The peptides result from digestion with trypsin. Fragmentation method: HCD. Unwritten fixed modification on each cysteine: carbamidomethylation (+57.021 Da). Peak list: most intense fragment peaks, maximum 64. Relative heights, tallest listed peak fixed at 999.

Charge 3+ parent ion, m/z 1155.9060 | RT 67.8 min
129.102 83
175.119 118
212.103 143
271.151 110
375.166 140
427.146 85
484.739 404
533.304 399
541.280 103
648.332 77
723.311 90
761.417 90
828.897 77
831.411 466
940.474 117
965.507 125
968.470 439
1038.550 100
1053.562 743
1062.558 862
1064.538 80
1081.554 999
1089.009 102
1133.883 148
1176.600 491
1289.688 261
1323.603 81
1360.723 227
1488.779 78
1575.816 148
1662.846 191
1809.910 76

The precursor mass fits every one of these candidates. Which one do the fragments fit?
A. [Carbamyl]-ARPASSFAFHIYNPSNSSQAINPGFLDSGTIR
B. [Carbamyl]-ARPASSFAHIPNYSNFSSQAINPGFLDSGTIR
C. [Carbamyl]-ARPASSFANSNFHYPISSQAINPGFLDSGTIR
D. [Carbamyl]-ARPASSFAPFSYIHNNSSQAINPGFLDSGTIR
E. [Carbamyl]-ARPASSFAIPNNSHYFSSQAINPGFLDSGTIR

It's B: [Carbamyl]-ARPASSFAHIPNYSNFSSQAINPGFLDSGTIR. The b and y ions that match come to 15 for A, 21 for B, 15 for C, 15 for D and 17 for E.

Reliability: 99%
Peak identities: 175.119 -> y1 | 212.103 -> int. PN | 271.151 -> b2 | 375.166 -> int. PNY | 484.739 -> b9^2 | 533.304 -> y5 | 541.280 -> b10^2 | 648.332 -> y6 | 723.311 -> int. PNYSNF | 761.417 -> y7 | 828.897 -> b15^2 | 831.411 -> b8 | 940.474 -> a9 | 965.507 -> y9 | 968.470 -> b9 | 1053.562 -> a10 | 1062.558 -> y10 | 1064.538 -> b10-NH3 | 1081.554 -> b10 | 1089.009 -> b20^2 | 1176.600 -> y11 | 1289.688 -> y12 | 1360.723 -> y13 | 1488.779 -> y14 | 1575.816 -> y15 | 1662.846 -> y16 | 1809.910 -> y17